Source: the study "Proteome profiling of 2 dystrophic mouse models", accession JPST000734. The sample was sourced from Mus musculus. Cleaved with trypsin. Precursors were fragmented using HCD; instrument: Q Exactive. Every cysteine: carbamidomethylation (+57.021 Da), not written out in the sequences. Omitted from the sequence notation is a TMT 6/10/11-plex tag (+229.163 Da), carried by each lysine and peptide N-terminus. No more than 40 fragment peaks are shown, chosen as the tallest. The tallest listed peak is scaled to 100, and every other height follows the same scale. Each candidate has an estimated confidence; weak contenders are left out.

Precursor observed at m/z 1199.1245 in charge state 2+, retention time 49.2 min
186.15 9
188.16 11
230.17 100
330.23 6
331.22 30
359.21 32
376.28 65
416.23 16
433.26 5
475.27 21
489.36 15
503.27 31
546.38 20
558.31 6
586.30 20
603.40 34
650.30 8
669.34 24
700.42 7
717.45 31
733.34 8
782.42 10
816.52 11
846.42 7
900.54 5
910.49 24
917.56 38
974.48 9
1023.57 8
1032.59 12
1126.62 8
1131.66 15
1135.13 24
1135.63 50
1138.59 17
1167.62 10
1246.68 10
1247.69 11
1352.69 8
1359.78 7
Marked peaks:
  376.28 y1+ +K
  489.36 y2+ +L
  546.38 y3+ +G
  603.40 y4+ +G
  717.45 y5+ +N
  816.52 y6+ +V
  917.56 y7+ +T
  1032.59 y8+ +D
  1131.66 y9+ +V
  1246.68 y10+ +D
  1359.78 y11+ +I
  359.21 b1+ +E
  416.23 b2+ +G
  503.27 b3+ +S
  650.30 b4+ +M[+15.9949]
  700.42 y5-NH3+
  900.54 y7-NH3+
  586.30 b4-CH4SO+
  733.34 b5-CH4SO+
  846.42 b6-CH4SO+
  974.48 b7-CH4SO+
  331.22 a1+
  475.27 a3+
  230.17 tag ion
  1247.69 y10+ isotope
Suggested sequence: EGSM[+15.9949]M[+15.9949]LQIDVDTVNGGLK
Estimated probability: 99%
Molecular formula: C95[13C]8H175N23[15N]2O35S2 | Mass error: +0.5 ppm | Intensity explained: 72% | Species: Mus musculus | Order not shown by the fragments: M5-Q7